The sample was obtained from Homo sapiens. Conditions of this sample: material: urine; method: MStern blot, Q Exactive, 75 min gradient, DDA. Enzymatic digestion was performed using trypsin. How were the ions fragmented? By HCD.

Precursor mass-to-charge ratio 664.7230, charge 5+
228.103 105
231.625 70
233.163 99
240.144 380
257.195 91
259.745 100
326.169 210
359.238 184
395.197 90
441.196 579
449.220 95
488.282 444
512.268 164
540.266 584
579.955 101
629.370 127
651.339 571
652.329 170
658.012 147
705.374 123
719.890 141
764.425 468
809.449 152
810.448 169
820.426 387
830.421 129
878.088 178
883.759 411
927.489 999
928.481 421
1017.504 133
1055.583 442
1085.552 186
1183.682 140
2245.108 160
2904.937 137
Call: PEVDVMC(cam)TAFHDNEETFLKKYLYEIAR selected as M+1 85%
Elemental formula: C149H224N36O46S2; Calculated mass: 3317.5737 Da; Cleavages seen: 10 of 26; Source protein: Albumin (ALB, P02768); Location: 142-168; Taxon: Homo sapiens; Precursor neutral mass: 3318.579 Da (M+1 peak)
Matched peaks:
m/z 359.24: y3
m/z 488.28: y4
m/z 651.34: y5
m/z 764.43: y6
m/z 927.49: y7
m/z 1055.58: y8
m/z 1183.68: y9
m/z 326.17: b3
m/z 441.20: b4
m/z 540.27: b5
m/z 512.27: a5
m/z 257.20: internal-KK